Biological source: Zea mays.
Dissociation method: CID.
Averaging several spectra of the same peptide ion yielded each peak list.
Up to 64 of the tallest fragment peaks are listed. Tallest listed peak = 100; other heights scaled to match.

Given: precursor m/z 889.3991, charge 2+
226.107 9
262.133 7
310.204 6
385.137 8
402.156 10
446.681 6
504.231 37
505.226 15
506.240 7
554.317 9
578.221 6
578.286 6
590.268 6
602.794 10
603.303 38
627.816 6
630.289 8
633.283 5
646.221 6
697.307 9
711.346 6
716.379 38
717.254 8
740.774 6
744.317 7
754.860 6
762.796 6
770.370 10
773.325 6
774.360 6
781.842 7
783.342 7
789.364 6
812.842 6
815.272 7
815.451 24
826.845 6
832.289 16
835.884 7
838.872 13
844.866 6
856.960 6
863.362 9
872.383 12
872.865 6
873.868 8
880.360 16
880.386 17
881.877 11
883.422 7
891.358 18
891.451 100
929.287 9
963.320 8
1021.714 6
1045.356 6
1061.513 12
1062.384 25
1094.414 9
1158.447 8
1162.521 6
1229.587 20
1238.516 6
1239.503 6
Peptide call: TNGEEDADMVLVNQDK (99%)
Mods: none; Chemical formula: C71H116N20O31S; Calculated mass: 1776.7836 Da; Order not shown by the fragments: G3-E4, E5-D6, N13-Q14, D15-K16
Interpreted peaks: 262.133 = y2, 504.231 = y4, 603.303 = y5, 716.379 = y6, 815.451 = y7, 1061.513 = y9, 781.842 = y14²⁺, 838.872 = y15²⁺, 402.156 = b4, 646.221 = b6, 717.254 = b7, 832.289 = b8, 963.320 = b9, 1062.384 = b10, 1229.587 = y11-H2O, 744.317 = y13-H2O²⁺, 773.325 = y14-NH3²⁺, 385.137 = b4-NH3, 815.272 = b8-NH3, 1045.356 = b10-NH3, 1158.447 = b11-NH3, 880.386 = precursor-H2O²⁺, 505.226 = y4 M+1